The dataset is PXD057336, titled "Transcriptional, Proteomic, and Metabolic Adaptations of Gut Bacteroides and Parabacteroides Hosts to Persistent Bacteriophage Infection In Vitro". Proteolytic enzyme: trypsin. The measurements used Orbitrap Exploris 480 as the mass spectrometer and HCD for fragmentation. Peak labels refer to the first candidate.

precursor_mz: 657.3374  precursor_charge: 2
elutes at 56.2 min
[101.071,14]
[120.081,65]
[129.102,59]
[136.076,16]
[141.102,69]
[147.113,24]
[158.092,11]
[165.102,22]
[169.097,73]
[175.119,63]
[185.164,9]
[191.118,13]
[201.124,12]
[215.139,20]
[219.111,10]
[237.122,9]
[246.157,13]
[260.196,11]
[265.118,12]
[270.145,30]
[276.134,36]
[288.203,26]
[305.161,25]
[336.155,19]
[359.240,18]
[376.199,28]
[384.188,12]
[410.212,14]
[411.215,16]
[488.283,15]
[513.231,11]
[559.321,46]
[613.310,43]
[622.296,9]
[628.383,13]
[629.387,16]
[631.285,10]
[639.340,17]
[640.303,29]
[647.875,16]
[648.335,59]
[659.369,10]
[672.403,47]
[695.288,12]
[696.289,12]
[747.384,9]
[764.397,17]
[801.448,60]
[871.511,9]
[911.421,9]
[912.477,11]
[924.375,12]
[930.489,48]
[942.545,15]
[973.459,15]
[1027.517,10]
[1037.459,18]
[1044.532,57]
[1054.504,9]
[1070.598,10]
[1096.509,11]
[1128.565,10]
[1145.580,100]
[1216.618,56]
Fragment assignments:
  175.119 y1+
  246.157 y2+
  359.240 y3+
  488.283 y4+
  559.321 y5+
  672.403 y6+
  801.448 y7+
  930.489 y8+
  1044.532 y9+
  1145.580 y10+
  1216.618 y11+
  169.097 b2+
  270.145 b3+
  384.188 b4+
  513.231 b5+
  158.092 y1-NH3+
  912.477 y8-H2O+
  141.102 a2+
  648.335 prec-H2O++
Interpretation: PATNEELAEIAR
Confidence in the match: 99%
Alternatives: none close
Formula: C55H92N16O21
Mass error: -1.6 ppm
Bond coverage: 11 of 11
Measured neutral mass: 1312.660 Da
Residues whose order the peaks leave open: none